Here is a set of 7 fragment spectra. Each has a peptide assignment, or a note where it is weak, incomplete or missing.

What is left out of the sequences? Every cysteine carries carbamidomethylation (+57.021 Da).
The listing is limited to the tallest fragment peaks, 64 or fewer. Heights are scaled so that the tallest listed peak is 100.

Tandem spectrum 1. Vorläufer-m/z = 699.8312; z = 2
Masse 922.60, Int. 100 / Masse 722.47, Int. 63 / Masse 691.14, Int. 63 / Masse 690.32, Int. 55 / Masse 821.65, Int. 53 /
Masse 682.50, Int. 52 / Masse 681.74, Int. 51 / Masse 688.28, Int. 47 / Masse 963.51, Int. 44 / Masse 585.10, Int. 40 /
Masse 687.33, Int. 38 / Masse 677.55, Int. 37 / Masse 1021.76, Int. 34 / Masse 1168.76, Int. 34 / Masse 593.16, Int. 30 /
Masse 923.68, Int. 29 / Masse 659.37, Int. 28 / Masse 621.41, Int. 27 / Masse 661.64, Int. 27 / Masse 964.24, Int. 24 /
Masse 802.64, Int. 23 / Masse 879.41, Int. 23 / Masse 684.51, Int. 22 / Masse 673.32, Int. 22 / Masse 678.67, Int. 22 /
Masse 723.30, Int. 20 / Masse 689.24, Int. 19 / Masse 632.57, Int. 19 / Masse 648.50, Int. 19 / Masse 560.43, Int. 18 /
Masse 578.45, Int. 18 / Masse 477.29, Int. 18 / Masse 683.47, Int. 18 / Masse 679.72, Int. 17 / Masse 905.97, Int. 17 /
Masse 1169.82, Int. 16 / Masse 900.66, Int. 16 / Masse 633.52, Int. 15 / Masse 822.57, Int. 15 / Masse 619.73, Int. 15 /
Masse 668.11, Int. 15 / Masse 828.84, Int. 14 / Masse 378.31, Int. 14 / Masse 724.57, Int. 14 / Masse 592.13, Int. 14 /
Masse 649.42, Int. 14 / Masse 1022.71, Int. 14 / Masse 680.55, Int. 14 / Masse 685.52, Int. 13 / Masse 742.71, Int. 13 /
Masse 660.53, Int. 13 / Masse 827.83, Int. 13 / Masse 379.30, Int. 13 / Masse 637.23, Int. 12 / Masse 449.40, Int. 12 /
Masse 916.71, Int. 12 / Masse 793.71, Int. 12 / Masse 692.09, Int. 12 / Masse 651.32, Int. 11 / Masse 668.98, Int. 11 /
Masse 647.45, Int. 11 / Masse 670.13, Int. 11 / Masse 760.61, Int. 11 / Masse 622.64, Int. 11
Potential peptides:
- VMFVTVTDDESR	0.99
PTMs: none
Calculated mass: 1397.6497 Da
Observed mass: 1397.648 Da
Residues the ladder does not order: V1-M2, D8-R12
Interpreted peaks: 922.60 [y8] | 722.47 [y6] | 691.14 [prec-18^2+] | 821.65 [y7] | 585.10 [y10^2+] | 677.55 [b6] | 1021.76 [y9] | 1168.76 [y10] | 923.68 [y8 13C] | 621.41 [y5] | 723.30 [y6 13C] | 560.43 [b5-18] | 578.45 [b5] | 477.29 [b4] | 1169.82 [y10 13C] | 822.57 [y7 13C] | 378.31 [b3] | 1022.71 [y9 13C] | 449.40 [a4] | 760.61 [b7-18]

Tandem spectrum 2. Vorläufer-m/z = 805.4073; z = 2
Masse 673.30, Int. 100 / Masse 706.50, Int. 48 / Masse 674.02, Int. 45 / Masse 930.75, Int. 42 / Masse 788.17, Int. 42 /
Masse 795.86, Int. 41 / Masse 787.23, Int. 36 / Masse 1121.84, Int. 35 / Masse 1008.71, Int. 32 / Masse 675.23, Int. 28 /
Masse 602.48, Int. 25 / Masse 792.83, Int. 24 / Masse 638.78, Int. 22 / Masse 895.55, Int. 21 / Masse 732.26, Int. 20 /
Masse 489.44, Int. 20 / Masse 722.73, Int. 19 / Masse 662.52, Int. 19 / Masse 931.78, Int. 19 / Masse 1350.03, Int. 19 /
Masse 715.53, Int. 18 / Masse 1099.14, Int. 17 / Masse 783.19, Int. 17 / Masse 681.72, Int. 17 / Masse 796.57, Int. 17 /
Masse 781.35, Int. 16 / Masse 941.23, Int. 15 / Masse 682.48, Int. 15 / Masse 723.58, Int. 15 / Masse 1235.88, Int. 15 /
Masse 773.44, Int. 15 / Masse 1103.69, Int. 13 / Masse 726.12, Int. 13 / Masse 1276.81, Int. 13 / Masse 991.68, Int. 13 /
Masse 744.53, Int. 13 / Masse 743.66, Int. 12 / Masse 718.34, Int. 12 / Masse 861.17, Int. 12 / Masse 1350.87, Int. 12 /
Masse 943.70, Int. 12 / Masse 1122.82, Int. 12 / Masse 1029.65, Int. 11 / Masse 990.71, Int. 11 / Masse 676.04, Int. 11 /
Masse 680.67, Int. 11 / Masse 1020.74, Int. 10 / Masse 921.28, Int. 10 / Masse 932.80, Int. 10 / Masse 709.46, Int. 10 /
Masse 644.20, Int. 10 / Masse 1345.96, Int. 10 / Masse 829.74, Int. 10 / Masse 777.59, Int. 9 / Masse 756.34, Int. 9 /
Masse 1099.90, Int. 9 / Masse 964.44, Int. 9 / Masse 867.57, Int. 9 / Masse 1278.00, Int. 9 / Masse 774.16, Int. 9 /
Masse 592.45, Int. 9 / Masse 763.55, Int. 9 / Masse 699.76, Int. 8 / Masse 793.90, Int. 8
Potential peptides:
- TASYGTVTNIINGGLE	0.99
PTMs: none
Calculated mass: 1608.7995 Da
Observed mass: 1608.800 Da
Residues the ladder does not order: T1-T6, L15-E16
Interpreted peaks: 930.75 [y9] | 1121.84 [b11] | 1008.71 [b10] | 602.48 [y6] | 895.55 [b9] | 489.44 [y5] | 662.52 [b7-18] | 931.78 [y9 13C] | 1350.03 [b14] | 715.53 [y7] | 796.57 [prec-18^2+] | 1235.88 [b12] | 1103.69 [b11-18] | 991.68 [b10-17] | 1122.82 [b11 13C] | 1029.65 [y10] | 990.71 [b10-18] | 680.67 [b7] | 829.74 [y8] | 763.55 [b8-18]

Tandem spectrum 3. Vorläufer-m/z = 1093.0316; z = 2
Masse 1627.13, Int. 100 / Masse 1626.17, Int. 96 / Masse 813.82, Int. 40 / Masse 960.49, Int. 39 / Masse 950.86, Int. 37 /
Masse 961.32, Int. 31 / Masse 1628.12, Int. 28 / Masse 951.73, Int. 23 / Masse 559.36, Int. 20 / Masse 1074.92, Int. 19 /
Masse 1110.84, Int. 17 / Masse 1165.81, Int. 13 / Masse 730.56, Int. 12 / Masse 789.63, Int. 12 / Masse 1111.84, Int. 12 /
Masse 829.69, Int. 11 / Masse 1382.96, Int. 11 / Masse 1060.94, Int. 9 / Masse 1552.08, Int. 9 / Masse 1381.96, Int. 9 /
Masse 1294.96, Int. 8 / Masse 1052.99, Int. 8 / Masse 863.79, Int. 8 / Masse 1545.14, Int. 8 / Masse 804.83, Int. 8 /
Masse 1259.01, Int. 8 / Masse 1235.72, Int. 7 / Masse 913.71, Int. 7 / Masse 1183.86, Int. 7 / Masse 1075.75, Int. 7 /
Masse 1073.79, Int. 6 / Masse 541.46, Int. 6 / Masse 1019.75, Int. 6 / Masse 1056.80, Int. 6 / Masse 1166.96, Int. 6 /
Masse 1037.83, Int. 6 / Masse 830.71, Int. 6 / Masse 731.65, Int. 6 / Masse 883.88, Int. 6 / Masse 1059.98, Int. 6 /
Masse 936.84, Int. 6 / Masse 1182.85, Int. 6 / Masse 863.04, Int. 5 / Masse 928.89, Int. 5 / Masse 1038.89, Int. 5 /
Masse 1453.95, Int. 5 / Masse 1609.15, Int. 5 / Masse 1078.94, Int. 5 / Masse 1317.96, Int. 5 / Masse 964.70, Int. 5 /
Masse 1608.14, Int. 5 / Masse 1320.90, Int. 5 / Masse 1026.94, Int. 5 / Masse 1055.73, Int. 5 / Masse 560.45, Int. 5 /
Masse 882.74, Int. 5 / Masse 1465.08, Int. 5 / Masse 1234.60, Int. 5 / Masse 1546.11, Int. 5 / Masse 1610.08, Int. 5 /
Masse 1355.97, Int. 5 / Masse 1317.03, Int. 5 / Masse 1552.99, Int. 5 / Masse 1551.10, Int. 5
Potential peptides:
- GAESDVPFSEQTFSQALATAK via the M+1 peak	0.60
- anything else	0.40
Observed mass: 2184.049 Da (M+1 peak)
Interpreted peaks: 1627.13 [y15 13C] | 1626.17 [y15] | 813.82 [y15^2+] | 559.36 [b6] | 1165.81 [y11] | 789.63 [y8] | 1381.96 [y13] | 1294.96 [y12] | 541.46 [b6-18] | 1166.96 [y11 13C] | 1037.83 [y10] | 936.84 [y9] | 1609.15 [y15-18 13C] | 1608.14 [y15-18] | 560.45 [b6 13C]

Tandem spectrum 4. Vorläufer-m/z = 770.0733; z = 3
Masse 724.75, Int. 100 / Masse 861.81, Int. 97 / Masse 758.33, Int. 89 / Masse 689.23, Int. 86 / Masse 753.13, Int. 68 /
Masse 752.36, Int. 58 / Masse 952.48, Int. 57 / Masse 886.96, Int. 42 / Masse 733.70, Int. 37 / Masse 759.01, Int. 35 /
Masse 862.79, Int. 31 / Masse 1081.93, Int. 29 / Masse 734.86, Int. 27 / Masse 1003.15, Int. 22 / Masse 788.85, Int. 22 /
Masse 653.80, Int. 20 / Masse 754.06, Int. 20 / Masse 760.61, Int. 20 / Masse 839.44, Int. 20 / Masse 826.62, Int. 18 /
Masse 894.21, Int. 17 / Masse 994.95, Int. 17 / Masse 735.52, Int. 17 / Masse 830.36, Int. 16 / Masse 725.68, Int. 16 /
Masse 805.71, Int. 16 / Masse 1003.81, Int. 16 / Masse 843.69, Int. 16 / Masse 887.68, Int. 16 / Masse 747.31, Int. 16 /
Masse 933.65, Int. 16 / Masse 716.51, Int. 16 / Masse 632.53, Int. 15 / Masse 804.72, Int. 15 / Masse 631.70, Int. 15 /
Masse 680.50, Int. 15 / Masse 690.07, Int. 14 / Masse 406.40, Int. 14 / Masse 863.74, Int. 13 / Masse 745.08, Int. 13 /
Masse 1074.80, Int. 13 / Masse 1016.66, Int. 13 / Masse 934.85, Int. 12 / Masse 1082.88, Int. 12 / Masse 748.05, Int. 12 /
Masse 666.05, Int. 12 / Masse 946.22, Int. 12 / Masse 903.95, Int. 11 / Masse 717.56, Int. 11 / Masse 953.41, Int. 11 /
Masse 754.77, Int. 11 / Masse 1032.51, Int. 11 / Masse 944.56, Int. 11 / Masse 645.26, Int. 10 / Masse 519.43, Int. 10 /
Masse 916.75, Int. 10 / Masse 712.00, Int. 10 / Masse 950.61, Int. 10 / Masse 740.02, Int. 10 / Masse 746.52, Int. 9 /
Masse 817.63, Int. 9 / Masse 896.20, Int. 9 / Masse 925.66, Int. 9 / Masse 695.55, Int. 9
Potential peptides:
- QATTETW[+3.9949]LVEAAAAGATILTGTK	0.35
- anything else	0.65
Observed mass: 2307.198 Da
Interpreted peaks: 724.75 [b14^2+] | 861.81 [y9] | 689.23 [b13^2+] | 753.13 [b15^2+] | 952.48 [b19^2+] | 733.70 [y7] | 862.79 [y9 13C] | 1081.93 [b22^2+ or y22-18^2+] | 788.85 [b16^2+] | 653.80 [b12^2+] | 1003.81 [y11] | 843.69 [y9-18] | 632.53 [y6 or b6] | 804.72 [y8] | 406.40 [y4] | 1074.80 [y12] | 1016.66 [b9-18] | 519.43 [y5]

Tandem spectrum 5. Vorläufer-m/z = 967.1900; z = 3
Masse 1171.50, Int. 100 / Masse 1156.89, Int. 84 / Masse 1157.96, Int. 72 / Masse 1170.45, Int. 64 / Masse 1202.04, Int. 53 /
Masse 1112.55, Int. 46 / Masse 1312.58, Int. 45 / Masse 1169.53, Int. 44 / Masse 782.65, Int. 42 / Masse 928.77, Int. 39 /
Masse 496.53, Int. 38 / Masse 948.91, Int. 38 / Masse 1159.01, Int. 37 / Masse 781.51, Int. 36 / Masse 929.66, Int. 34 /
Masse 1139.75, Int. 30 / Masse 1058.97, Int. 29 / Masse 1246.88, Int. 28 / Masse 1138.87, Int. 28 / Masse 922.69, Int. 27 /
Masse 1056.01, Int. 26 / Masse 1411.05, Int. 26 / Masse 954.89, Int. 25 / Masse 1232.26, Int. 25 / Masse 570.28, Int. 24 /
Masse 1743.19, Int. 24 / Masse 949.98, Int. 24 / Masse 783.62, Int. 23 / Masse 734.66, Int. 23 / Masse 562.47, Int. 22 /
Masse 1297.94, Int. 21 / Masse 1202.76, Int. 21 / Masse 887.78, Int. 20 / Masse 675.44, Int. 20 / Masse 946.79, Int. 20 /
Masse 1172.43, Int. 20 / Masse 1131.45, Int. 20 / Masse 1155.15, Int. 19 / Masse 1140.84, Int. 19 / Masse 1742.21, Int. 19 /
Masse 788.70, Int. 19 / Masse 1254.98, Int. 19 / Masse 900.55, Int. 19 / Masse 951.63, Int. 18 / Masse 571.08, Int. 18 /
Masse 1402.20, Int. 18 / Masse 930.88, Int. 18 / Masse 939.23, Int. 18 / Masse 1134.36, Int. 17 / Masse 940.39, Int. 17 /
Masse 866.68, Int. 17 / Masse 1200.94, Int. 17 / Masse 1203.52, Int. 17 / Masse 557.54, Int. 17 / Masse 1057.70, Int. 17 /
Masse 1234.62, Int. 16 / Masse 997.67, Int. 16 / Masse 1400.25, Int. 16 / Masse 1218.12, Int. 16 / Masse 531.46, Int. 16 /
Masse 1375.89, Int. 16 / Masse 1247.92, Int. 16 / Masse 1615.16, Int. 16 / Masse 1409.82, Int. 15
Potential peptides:
- VPSIVPGN[+0.9840]GVNDFIGFQPTAVLISQATR via the M+1 peak	0.75
- VPSIVPGNGVN[+0.9840]DFIGFQPTAVLISQATR via the M+1 peak	0.10
- anything else	0.15
Observed mass: 2898.548 Da (M+1 peak)
Interpreted peaks, assuming the first: 1156.89 [y11] | 1157.96 [y11 13C] | 1202.04 [y23^2+] | 1112.55 [b22^2+] | 1312.58 [b26^2+] | 1169.53 [b23^2+] | 496.53 [b5] | 1139.75 [y11-17] | 1058.97 [y20-18^2+] | 1138.87 [y11-18] | 1411.05 [b14] | 1743.19 [b17] | 734.66 [b15^2+] | 562.47 [y5] | 1297.94 [b13] | 887.78 [y8] | 675.44 [y6] | 1140.84 [y11-17 13C] | 788.70 [y7] | 997.67 [b20-18^2+] | 1400.25 [y27^2+] | 1615.16 [b16]

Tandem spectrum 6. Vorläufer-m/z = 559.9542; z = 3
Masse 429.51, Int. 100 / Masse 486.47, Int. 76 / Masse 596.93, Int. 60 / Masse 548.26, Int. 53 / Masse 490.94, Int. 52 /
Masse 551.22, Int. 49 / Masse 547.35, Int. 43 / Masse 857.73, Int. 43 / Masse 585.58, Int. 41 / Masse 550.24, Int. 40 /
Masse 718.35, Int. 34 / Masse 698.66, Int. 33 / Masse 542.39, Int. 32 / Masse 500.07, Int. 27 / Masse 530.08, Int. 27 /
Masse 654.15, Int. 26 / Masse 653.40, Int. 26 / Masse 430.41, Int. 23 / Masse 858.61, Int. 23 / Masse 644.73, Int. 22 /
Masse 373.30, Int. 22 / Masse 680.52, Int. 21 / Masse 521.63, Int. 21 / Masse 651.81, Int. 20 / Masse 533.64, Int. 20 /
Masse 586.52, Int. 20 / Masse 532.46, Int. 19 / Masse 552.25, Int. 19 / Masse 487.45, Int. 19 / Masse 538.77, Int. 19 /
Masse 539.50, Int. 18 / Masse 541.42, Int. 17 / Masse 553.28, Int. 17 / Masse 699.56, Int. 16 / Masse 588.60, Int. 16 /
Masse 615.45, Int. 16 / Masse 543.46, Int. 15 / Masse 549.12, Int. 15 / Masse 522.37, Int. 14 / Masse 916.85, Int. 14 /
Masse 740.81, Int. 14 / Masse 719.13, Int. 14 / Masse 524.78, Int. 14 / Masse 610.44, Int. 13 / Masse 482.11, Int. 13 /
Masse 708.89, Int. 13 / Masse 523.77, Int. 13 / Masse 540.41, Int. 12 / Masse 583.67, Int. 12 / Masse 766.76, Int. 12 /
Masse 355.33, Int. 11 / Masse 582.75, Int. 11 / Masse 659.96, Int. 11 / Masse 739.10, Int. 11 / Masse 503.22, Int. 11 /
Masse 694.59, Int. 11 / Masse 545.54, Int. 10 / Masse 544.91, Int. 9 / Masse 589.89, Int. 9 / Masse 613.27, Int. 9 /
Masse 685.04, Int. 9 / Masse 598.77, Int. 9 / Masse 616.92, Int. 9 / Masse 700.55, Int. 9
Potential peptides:
- NKEQDFW[+31.9898]LVIEPK	0.90
PTMs: dioxidation on W7
Calculated mass: 1676.8410 Da
Observed mass: 1676.841 Da
Residues the ladder does not order: N1-Q4, F6-W7, E11-P12
Interpreted peaks: 486.47 [y4] | 596.93 [b9^2+] | 490.94 [b7^2+] | 547.35 [b8^2+] | 585.58 [y5] | 698.66 [y6] | 373.30 [y3] | 586.52 [y5 13C] | 532.46 [y8^2+] | 487.45 [y4 13C] | 699.56 [y6 13C] | 615.45 [b5] | 766.76 [b12^2+] | 355.33 [b3-17 or y3-18] | 589.89 [y9^2+]

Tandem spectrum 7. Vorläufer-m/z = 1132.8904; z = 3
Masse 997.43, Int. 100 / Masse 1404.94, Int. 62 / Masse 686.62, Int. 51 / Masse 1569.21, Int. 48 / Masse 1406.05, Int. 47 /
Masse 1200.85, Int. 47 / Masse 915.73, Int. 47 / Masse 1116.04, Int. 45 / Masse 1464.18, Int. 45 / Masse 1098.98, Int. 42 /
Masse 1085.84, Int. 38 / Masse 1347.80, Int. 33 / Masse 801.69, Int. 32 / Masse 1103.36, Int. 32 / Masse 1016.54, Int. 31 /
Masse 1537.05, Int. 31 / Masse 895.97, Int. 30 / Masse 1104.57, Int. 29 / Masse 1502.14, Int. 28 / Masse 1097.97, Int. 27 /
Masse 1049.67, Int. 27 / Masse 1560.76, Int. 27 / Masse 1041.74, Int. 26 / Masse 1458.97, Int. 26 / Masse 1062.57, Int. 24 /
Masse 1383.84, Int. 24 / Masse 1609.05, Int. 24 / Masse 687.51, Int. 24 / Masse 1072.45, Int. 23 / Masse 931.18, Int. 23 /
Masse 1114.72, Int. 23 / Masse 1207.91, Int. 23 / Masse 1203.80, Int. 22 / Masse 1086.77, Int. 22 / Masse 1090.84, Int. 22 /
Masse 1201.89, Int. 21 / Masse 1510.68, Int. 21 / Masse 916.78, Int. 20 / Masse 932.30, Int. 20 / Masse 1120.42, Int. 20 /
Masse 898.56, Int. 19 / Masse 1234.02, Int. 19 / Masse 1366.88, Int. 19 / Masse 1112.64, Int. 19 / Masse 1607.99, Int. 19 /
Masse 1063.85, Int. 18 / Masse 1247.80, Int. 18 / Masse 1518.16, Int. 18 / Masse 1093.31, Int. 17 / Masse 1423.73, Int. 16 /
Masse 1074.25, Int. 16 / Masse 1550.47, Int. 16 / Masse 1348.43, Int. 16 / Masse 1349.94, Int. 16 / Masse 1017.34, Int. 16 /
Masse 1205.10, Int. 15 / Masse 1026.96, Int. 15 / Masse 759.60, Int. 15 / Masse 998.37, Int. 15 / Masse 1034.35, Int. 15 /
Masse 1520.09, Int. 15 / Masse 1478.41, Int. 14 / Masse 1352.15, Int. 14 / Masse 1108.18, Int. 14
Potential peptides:
- GPIQLTW[+31.9898]NFNYGLAGSQLGFDGINDPDIVSR	0.35
- anything else	0.65
Observed mass: 3395.649 Da
Interpreted peaks: 997.43 [b18^2+] | 1404.94 [y13] | 686.62 [y6] | 1406.05 [y13 13C] | 1200.85 [y11] | 915.73 [y8] | 1085.84 [y10] | 1347.80 [y12] | 801.69 [y7] | 1537.05 [b13] | 1097.97 [y21^2+] | 687.51 [y6 13C] | 931.18 [y18^2+] | 1203.80 [b10] | 1086.77 [y10 13C] | 1201.89 [y11 13C] | 916.78 [y8 13C] | 1366.88 [b11] | 1607.99 [b14] | 759.60 [y14^2+]

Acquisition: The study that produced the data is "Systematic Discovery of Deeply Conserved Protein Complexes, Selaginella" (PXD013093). Source organism: Selaginella moellendorffii. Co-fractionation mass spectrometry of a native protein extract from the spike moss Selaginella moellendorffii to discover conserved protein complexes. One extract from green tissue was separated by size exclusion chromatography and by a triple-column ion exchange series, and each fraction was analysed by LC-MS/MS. Peptides were produced with trypsin as the protease. Spectrometer: Orbitrap Fusion Lumos. Fragment masses are of low resolution, good to about 0.5 m/z.